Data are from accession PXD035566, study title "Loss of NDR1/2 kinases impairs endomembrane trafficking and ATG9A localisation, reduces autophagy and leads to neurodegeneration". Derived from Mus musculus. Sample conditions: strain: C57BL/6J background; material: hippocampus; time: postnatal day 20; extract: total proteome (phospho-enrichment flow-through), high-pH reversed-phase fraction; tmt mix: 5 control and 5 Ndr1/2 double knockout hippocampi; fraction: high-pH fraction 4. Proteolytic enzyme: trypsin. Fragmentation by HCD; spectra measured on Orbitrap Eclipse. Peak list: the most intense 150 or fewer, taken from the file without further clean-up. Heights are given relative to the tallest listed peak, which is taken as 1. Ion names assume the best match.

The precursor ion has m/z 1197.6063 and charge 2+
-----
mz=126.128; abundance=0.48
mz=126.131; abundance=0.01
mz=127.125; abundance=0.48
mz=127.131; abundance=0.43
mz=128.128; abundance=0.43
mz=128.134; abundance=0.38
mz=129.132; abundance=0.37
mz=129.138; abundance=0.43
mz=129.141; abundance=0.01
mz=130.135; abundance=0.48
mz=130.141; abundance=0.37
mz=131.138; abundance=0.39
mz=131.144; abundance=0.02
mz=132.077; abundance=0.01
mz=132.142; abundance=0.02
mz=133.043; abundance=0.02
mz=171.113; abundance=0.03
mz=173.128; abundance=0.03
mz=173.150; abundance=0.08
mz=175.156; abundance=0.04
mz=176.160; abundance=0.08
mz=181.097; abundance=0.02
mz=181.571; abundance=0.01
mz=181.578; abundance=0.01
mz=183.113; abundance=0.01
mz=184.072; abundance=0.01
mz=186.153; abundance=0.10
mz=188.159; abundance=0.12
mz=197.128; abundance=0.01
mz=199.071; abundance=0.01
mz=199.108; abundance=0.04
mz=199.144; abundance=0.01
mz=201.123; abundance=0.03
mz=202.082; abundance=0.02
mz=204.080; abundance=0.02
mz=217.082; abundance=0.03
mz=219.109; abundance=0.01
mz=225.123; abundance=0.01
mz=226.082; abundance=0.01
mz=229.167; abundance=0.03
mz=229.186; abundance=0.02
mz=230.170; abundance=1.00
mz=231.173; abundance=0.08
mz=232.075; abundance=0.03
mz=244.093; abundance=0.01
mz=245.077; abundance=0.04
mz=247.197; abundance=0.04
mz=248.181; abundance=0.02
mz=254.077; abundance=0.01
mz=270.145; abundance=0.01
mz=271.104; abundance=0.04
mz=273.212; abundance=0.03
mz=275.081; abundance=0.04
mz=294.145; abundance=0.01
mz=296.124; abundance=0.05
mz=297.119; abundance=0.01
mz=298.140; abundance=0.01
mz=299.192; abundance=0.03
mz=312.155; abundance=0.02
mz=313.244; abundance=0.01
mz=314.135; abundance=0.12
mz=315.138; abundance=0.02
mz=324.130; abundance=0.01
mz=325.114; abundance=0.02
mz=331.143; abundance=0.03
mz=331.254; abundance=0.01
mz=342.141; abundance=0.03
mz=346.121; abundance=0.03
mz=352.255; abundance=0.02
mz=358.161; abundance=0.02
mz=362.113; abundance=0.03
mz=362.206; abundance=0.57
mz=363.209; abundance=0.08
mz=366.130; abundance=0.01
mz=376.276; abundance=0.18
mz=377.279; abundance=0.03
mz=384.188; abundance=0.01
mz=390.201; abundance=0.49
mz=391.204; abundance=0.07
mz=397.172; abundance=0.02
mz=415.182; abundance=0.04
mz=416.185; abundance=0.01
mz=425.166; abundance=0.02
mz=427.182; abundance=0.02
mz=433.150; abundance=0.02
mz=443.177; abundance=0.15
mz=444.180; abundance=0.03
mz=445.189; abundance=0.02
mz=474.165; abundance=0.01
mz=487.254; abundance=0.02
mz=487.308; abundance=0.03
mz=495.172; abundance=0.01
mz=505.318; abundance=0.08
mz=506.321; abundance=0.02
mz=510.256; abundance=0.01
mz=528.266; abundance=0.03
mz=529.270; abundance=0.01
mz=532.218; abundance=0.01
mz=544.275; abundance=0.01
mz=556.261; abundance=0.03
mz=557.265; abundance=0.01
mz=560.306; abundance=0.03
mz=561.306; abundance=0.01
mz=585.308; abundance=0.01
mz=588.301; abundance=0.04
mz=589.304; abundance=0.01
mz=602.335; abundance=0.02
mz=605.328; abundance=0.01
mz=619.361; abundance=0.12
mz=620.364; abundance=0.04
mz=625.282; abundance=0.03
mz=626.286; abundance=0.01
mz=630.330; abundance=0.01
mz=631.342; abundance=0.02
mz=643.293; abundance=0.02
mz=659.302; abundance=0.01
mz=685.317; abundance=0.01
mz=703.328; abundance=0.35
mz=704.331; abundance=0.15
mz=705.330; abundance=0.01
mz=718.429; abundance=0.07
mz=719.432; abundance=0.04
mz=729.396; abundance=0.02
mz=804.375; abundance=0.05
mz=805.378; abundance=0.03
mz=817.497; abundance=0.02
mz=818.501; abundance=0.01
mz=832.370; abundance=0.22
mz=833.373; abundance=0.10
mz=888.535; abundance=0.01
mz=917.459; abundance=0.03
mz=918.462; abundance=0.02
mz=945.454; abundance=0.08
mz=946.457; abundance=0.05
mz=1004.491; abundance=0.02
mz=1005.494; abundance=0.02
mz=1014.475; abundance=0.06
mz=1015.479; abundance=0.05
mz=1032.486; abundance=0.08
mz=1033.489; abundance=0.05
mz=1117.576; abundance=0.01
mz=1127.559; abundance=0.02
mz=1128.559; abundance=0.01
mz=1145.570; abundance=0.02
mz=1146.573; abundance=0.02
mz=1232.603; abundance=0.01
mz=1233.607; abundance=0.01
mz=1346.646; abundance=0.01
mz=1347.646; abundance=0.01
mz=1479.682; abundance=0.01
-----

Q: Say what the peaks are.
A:
230.170  whole tag
362.206  a1
390.201  b1
130.135  tag reporter
126.128  tag reporter
127.125  tag reporter
129.138  tag reporter
128.128  tag reporter
127.131  tag reporter
131.138  tag reporter
128.134  tag reporter
129.132  tag reporter
130.141  tag reporter
703.328  b4
832.370  b5
376.276  y1
443.177  internal PTDE
704.331  b4 M+1
314.135  internal PTD
619.361  y3
833.373  b5 M+1
505.318  y2
231.173  whole tag M+1
363.209  a1 M+1
945.454  b6
1032.486  b7
391.204  b1 M+1
718.429  y4
1014.475  b7-H2O
1033.489  b7 M+1
1015.479  b7-H2O M+1
296.124  internal PTD-H2O
946.457  b6 M+1
804.375  a5
588.301  b3
245.077  internal DE
620.364  y3 M+1
199.108  internal PT
275.081  internal NC[+57.0215]
719.432  y4 M+1
556.261  internal PTDEL
444.180  internal PTDE M+1
917.459  a6
362.113  internal SNC[+57.0215]
217.082  internal TD
201.123  internal LS
171.113  internal AV
487.308  y2-H2O
232.075  internal C[+57.0215]A
331.143  internal C[+57.0215]AV
173.128  internal LS-CO
560.306  a3
377.279  y1 M+1
805.378  a5 M+1
918.462  a6 M+1
1004.491  a7
133.043  imm(C(cam))
433.150  internal SNC[+57.0215]A
817.497  y5
1005.494  a7 M+1
358.161  internal DEL
1146.573  b8 M+1
181.097  internal PT-H2O
1145.570  b8
602.335  y3-NH3
506.321  y2 M+1
487.254  b2
1127.559  b8-H2O
202.082  internal SN
315.138  internal PTD M+1
132.142  tag reporter M+1
643.293  internal PTDELS
204.080  internal C[+57.0215]A-CO
131.144  tag reporter
445.189  internal NC[+57.0215]AV
1347.646  b10 M+1
1128.559  b8-H2O M+1
1232.603  b9
818.501  y5 M+1
685.317  b4-H2O
888.535  y6
589.304  b3 M+1
705.330  b4 M+2
199.071  internal TD-H2O
184.072  internal SN-H2O
1117.576  a8
557.265  internal PTDEL M+1
1346.646  b10
226.082  internal NE-H2O
1233.607  b9 M+1
129.141  tag reporter
561.306  a3 M+1
244.093  internal NE
199.144  internal VV
183.113  internal LS-H2O
126.131  tag reporter

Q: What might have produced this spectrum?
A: [+229.1629]-C[+57.0215]PTDELSLSNC[+57.0215]AVVNEK[+229.1629] (prob. 99%)

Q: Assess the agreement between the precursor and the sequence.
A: From the calculated m/z, 1197.6059, an error of +0.3 ppm follows.

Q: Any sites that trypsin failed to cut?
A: No, none.

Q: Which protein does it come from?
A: Vesicle-fusing ATPase (Nsf, P46460), residues 11 to 27.